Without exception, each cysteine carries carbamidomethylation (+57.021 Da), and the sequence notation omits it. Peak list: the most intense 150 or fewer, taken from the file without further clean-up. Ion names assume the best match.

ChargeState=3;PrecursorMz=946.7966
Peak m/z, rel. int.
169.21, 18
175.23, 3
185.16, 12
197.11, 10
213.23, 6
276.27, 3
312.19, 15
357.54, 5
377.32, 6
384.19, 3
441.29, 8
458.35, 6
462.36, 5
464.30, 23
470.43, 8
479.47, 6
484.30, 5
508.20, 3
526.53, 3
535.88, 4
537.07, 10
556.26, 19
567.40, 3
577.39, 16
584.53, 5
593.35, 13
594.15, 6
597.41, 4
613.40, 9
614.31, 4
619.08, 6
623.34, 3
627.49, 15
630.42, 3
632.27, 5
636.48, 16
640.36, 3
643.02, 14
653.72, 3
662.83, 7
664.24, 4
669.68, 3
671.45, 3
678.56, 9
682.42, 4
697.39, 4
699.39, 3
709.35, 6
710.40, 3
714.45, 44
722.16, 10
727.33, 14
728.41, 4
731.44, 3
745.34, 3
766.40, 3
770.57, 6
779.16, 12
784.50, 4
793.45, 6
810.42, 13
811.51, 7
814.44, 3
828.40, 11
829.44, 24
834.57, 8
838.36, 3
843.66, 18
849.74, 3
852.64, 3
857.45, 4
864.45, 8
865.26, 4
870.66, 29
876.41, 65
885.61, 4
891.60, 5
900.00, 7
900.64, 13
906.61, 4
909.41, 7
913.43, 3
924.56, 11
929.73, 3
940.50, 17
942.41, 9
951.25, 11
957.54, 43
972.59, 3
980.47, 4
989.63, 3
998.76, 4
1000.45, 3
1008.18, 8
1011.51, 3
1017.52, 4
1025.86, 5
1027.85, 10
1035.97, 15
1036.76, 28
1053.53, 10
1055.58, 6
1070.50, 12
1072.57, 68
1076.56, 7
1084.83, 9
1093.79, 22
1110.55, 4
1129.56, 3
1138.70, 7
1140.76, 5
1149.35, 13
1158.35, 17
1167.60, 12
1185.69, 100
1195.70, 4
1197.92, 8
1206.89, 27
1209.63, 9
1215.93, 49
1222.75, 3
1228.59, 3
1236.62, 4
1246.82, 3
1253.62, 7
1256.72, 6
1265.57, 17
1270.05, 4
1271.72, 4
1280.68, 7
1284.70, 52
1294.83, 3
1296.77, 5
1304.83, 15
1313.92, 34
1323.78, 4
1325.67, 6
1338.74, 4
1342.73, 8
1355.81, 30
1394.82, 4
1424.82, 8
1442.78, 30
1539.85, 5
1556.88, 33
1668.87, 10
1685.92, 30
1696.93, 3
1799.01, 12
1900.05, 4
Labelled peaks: y1 +R = 175.23; y2 +T = 276.27; y3 +T = 377.32; y4 +S = 464.30; y5 +L = 577.39; y6 +H = 714.45; y7 +D = 829.44; y8 +Q = 957.54; y9 +D = 1072.57; y9 2+ = 537.07; y10 +L = 1185.69; y10 2+ = 593.35; y11 +V = 1284.70; y11 2+ = 643.02; y12 +A = 1355.81; y12 2+ = 678.56; y13 +S = 1442.78; y13 2+ = 722.16; y14 +N = 1556.88; y14 2+ = 779.16; y15 +E = 1685.92; y15 2+ = 843.66; y16 +L = 1799.01; y16 2+ = 900.00; y17 +T = 1900.05; y19 2+ +GN = 1035.97; y20 2+ +D = 1093.79; y21 2+ +E = 1158.35; y22 2+ +D = 1215.93; y24 2+ +PV = 1313.92; y24 3+ = 876.41; b2 +LV = 213.23; y6-NH3 = 697.39; y8-NH3 = 940.50; y10-H2O = 1167.60; y12-NH3 = 1338.74; y13-H2O = 1424.82; y15-NH3 = 1668.87; y24-H2O 2+ = 1304.83; a2 = 185.16; y23 2+ or b12-NH3 = 1265.57
Sequence: LVPVDEDGNTLENSAVLDQDHLSTTR (high)
PTMs: none
Elemental formula: C118H192N34O47
Explained intensity: 56%
Cleavages seen: 22 of 25
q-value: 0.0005
Neutral mass: 2837.368 Da

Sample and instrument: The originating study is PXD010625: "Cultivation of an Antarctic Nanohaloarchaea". Sample conditions: run type: fraction series; organism: Candidatus Nanohaloarchaeum antarcticus with Halorubrum lacusprofundi (enrichment co-culture); material: cells (whole cell protein extract); extract: SDS-PAGE gel slice, in-gel trypsin digest; fraction: gel slice 175-315 kDa. Protein cleavage by trypsin. Analysis was carried out on Orbitrap Fusion Lumos. Fragment masses are of low resolution, good to about 0.5 m/z.